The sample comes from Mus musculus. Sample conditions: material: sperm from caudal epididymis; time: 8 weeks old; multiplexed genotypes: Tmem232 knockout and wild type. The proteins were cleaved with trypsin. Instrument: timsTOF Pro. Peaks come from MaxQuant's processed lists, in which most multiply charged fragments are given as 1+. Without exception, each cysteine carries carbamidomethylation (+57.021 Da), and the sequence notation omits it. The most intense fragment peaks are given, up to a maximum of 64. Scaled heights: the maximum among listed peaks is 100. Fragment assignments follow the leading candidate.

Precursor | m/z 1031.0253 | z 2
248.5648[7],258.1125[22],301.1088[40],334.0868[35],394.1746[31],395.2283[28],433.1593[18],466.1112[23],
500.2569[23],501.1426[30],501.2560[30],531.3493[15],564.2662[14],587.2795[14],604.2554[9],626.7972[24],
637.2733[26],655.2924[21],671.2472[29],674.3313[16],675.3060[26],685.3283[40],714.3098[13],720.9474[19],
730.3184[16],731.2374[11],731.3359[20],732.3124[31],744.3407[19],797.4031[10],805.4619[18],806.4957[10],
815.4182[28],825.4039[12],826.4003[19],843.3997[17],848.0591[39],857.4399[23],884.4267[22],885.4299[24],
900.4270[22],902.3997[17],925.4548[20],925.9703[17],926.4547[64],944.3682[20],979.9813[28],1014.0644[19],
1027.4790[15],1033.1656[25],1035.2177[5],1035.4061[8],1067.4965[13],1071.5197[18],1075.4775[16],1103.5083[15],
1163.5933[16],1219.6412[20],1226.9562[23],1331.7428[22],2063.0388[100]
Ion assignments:
mz,ion
531.3493,y5
1331.7428,y13
730.3184,b7
843.3997,b8 +L
900.4270,b9 +G
655.2924,b6-H2O
825.4039,b8-H2O
Peptide matches:
#1 LVCGDQGLGAMAEVETIVAK (tentative)
Measured neutral mass: 2060.036 Da